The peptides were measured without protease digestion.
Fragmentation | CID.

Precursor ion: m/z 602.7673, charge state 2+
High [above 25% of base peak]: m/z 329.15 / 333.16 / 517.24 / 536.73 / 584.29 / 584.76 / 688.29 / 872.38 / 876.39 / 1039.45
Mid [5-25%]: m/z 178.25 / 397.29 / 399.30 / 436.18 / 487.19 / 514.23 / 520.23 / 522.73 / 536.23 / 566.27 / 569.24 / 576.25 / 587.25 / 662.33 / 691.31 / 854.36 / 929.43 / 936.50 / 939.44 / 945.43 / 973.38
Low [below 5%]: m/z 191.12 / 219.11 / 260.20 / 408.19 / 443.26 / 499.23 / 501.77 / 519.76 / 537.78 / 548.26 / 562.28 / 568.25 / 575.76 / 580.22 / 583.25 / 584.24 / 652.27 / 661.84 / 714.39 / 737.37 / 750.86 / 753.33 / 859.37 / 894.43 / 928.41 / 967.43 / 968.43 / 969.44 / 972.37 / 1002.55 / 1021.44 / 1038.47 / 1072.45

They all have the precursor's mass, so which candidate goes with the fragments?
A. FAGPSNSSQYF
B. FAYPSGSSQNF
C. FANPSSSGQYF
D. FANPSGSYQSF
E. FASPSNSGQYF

C, i.e. FANPSSSGQYF.

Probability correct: 0.99
Peaks accounted for:
- 329.15: y2
- 514.23: y4
- 688.29: y6
- 872.38: y8
- 219.11: b2
- 333.16: b3
- 517.24: b5
- 691.31: b7
- 876.39: b9
- 1039.45: b10
- 583.25: y5-H2O
- 584.24: y5-NH3
- 854.36: y8-H2O
- 499.23: b5-H2O
- 587.25: b6-NH3
- 859.37: b9-NH3
- 1021.44: b10-H2O
- 191.12: a2
- 436.18: int(SGQY)